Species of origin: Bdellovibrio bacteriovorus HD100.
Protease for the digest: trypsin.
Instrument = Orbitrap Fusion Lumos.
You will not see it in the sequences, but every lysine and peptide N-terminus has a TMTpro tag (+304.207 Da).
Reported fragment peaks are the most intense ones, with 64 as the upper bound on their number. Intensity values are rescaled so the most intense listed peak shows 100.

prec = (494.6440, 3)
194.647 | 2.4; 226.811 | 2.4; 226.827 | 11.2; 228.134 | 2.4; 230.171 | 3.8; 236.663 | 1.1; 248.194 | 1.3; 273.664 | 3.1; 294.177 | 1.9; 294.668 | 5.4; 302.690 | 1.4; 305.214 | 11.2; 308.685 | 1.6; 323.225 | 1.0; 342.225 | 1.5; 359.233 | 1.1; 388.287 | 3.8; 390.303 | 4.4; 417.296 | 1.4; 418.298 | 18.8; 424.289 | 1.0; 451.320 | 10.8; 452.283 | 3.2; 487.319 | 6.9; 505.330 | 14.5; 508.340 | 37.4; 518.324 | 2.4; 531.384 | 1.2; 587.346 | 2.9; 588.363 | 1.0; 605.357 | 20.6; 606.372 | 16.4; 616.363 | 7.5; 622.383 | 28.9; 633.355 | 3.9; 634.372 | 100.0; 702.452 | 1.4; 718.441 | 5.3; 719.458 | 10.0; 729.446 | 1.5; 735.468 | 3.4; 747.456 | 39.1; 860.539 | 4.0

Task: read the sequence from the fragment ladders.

For precursor m/z 494.6440 and charge 3+: neutral mass 1480.910 Da.

y ions: C-terminus first, starting mass water plus a proton (19.018):
y1 451.320: +432.302 = K(+304.21)
y2 508.340: +57.020 = G
y3 622.383: +114.043 = N
y4 735.468: +113.085 = L/I
MH+ minus the last y ion: 746.45 = an unresolved gap

With a proton (1.007) as the starting point, the b ladder from the N-terminus reads:
b1 418.298: +417.291 = L/I with the terminal +304.21
b2 505.330: +87.032 = S
b3 634.372: +129.042 = E
b4 747.456: +113.084 = L/I
b5 860.539: +113.083 = L/I
Delta (MH+ - H2O - last b): 603.37 = an unresolved gap

Matched to LSEILNGK, 1480.911 Da calc. The masses do not tell L from I, so that choice is not read from the ladders.

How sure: very strong, 99%
Ions assigned: int. LN (228.134), intact tag (305.214), a1 (390.303), b1 (418.298), y1 (451.320), b2-H2O (487.319), b2 (505.330), y2 (508.340), y3-NH3 (605.357), a3 (606.372), b3-H2O (616.363), y3 (622.383), b3 (634.372), y4-NH3 (718.441), a4 (719.458), b4-H2O (729.446), y4 (735.468), b4 (747.456), b5 (860.539)